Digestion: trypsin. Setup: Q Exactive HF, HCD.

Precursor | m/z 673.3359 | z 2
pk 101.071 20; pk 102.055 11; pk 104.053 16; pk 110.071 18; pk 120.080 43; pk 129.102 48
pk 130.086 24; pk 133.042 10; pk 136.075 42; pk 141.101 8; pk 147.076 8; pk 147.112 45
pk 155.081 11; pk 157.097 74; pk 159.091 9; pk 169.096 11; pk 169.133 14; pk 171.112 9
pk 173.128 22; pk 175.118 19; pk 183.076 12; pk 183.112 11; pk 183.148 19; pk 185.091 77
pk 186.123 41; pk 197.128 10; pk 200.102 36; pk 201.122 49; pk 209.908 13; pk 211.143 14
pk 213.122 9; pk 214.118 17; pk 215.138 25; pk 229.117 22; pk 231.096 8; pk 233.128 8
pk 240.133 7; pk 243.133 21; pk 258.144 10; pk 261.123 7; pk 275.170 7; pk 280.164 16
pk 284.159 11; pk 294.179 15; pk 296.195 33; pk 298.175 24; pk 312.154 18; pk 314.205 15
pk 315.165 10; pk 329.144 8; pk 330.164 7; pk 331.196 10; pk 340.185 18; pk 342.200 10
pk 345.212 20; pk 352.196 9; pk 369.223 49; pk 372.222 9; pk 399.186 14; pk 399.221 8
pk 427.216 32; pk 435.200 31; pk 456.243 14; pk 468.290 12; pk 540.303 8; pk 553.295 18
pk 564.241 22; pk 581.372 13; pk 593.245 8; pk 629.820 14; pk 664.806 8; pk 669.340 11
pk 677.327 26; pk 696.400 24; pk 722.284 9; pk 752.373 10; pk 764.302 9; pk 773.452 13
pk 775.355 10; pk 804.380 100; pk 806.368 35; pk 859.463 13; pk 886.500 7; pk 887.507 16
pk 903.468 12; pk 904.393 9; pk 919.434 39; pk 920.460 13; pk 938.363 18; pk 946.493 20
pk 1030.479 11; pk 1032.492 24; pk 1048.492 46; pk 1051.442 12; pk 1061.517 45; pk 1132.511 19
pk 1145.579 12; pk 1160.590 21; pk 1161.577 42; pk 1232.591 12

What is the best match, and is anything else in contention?
1. SPLELEIEC(cam)QK 99%

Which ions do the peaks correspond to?
y1 +K = 147.112, y2 +Q = 275.170, y3 +C(cam) = 435.200, y4 +E = 564.241, y5 +I = 677.327, y6 +E = 806.368, y8 +EL = 1048.492, y9 +L = 1161.577, y10 2+ +P = 629.820, b2 +SP = 185.091, b3 +L = 298.175, b4 +E = 427.216, b5 +L = 540.303, b6 +E = 669.340, y1-H2O = 129.102, y1-NH3 = 130.086, y2-NH3 = 258.144, y5-H2O 2+ = 330.164, y8-H2O = 1030.479, b3-H2O = 280.164, a2 = 157.097, a4 = 399.221, internal-PLE = 340.185, immonium Q = 101.071, immonium E = 102.055, immonium C(cam) = 133.042

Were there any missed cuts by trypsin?
Zero.

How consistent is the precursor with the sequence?
Taking 673.3370 as the calculated m/z, the error equals -1.7 ppm.

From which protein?
Uncharacterized protein LOC116306647 (LOC116306647, A0A6P8J529, Actinia tenebrosa), residues 69 to 79.

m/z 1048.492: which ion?
m/z 1048.492 is due to y8, that is, the last 8 residues (ELEIECQK), charge 1+.